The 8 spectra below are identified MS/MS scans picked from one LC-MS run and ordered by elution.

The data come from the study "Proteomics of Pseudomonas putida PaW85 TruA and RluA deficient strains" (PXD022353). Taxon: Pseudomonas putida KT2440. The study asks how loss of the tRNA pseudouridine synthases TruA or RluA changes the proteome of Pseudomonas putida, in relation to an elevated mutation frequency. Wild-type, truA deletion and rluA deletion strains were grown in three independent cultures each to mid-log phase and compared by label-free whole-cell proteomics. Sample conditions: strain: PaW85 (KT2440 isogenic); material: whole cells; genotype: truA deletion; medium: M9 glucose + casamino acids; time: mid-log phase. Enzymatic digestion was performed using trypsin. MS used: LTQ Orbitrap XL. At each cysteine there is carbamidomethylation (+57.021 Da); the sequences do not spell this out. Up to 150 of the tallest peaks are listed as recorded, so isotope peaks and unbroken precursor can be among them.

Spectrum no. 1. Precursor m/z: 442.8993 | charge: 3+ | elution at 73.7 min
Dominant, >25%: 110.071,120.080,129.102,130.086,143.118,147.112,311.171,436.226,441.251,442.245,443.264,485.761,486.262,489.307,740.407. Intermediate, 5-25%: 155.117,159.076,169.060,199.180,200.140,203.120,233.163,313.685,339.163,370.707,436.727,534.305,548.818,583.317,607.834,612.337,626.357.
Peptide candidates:
- EGGLVMNHGITAK [0.99]
Cleavages seen: 6 of 12
Fragment matches: 110.07 [imm(H)] | 129.10 [y1-H2O] | 130.09 [y1-NH3] | 147.11 [y1] | 159.08 [a2] | 169.06 [b2-H2O] | 200.14 [y2-H2O] | 313.69 [y6²⁺] | 339.16 [b4-H2O] | 370.71 [y7²⁺] | 436.23 [y8²⁺] | 436.73 [y8²⁺ 13C] | 485.76 [y9²⁺] | 486.26 [y9²⁺ 13C] | 489.31 [y5] | 626.36 [y6] | 740.41 [y7]

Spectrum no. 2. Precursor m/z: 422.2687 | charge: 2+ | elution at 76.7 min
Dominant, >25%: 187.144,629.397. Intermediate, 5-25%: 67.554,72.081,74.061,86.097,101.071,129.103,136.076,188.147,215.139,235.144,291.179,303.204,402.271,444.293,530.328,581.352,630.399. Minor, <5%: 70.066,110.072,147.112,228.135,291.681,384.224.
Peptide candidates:
- TLVQVGVK [0.99]
Cleavages seen: 5 of 7; Taxon: Pseudomonas putida
Fragment matches: 72.08 [imm(V)] | 74.06 [a1] | 86.10 [imm(L/I)] | 101.07 [imm(Q)] | 129.10 [y1-H2O] | 147.11 [y1] | 187.14 [a2] | 188.15 [a2 13C] | 215.14 [b2] | 228.14 [int(VQ)] | 303.20 [y3] | 384.22 [int(VQVG)] | 402.27 [y4] | 530.33 [y5] | 629.40 [y6] | 630.40 [y6 13C]

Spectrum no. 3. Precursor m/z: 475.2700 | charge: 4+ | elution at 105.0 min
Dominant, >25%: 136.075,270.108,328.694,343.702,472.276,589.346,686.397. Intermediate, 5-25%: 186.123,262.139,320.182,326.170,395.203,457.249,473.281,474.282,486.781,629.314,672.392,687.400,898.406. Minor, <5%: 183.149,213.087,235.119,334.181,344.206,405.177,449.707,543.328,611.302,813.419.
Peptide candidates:
- RKGDNLELTGKPPFAVR [0.90]
Cleavages seen: 5 of 16; Taxon: Pseudomonas putida
Fragment matches: 334.18 [b6-NH3²⁺] | 343.70 [y6²⁺] | 344.21 [y6²⁺ 13C] | 457.25 [b4] | 474.28 [y4-H2O] | 486.78 [y9²⁺] | 543.33 [y10²⁺] | 589.35 [y5] | 686.40 [y6] | 687.40 [y6 13C] | 813.42 [b7]

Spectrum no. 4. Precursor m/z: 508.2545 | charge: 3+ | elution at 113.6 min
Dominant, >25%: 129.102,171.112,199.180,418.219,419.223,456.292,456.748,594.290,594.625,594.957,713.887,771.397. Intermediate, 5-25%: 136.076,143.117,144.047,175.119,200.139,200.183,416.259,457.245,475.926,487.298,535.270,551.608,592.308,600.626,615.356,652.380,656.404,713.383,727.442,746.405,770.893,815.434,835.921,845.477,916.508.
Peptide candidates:
- NLDHNWQQALQR [0.90]
Cleavages seen: 4 of 11; Taxon: Pseudomonas putida
Fragment matches: 175.12 [y1] | 200.14 [a2] | 416.26 [y3] | 487.30 [y4] | 615.36 [y5]

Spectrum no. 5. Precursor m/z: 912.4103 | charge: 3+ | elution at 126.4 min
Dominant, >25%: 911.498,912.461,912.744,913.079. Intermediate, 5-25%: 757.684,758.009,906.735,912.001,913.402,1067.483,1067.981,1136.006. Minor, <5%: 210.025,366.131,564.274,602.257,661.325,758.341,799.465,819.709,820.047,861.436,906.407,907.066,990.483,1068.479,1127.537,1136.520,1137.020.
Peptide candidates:
- YDSVHGTFDATVEADHESLTVNGDR [0.90]
Cleavages seen: 8 of 24; Taxon: Pseudomonas putida
Fragment matches: 366.13 [b3] | 564.27 [y10²⁺] | 602.26 [b5] | 661.33 [y6] | 819.71 [y23³⁺] | 820.05 [y23³⁺ 13C] | 861.44 [y8] | 906.41 [prec-H2O³⁺] | 906.74 [prec-H2O³⁺ 13C] | 907.07 [prec-H2O³⁺ 13C2] | 990.48 [y9] | 1067.48 [y20²⁺] | 1067.98 [y20²⁺ 13C] | 1068.48 [y20²⁺ 13C2] | 1127.54 [y10] | 1136.01 [y21²⁺]

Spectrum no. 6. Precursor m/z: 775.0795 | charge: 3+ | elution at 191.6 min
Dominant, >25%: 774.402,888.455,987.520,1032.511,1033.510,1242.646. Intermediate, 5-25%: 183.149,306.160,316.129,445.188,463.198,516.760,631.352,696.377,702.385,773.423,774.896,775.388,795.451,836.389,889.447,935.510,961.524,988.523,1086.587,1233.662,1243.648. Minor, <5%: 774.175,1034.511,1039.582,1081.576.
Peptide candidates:
- QHFLGLVASQPLPVGSLSADMR [0.90]
Cleavages seen: 6 of 21; Taxon: Pseudomonas putida
Fragment matches: 306.16 [y2] | 516.76 [y10²⁺] | 696.38 [b6] | 795.45 [b7] | 836.39 [y8] | 935.51 [b9-H2O] | 1032.51 [y10] | 1033.51 [y10 13C] | 1034.51 [y10 13C2] | 1081.58 [b10] | 1242.65 [y12] | 1243.65 [y12 13C]

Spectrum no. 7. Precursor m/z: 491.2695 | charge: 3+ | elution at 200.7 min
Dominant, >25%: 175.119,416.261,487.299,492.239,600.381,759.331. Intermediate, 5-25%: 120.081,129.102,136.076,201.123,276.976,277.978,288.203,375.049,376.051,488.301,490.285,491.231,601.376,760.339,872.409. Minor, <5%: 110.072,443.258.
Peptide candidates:
- MPGTSGLDLLAQIR [0.90]
Cleavages seen: 6 of 13; Taxon: Pseudomonas putida
Fragment matches: 175.12 [y1] | 288.20 [y2] | 416.26 [y3] | 487.30 [y4] | 488.30 [y4 13C] | 600.38 [y5] | 759.33 [b8] | 760.34 [b8 13C] | 872.41 [b9]

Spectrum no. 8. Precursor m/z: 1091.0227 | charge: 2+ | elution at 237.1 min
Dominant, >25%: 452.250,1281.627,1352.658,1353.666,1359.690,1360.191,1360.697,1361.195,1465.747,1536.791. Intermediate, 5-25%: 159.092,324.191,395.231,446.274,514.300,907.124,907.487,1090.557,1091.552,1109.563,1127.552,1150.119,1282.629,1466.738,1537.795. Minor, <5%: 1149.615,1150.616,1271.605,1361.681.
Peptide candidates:
- GEWNSAAIAGDMAANLYGLTR [0.90]
Cleavages seen: 7 of 20; Taxon: Pseudomonas putida
Fragment matches: 159.09 [imm(W)] | 446.27 [y4] | 907.49 [y8] | 1109.56 [y10] | 1281.63 [y12] | 1282.63 [y12 13C] | 1352.66 [y13] | 1353.67 [y13 13C] | 1465.75 [y14] | 1466.74 [y14 13C] | 1536.79 [y15] | 1537.80 [y15 13C]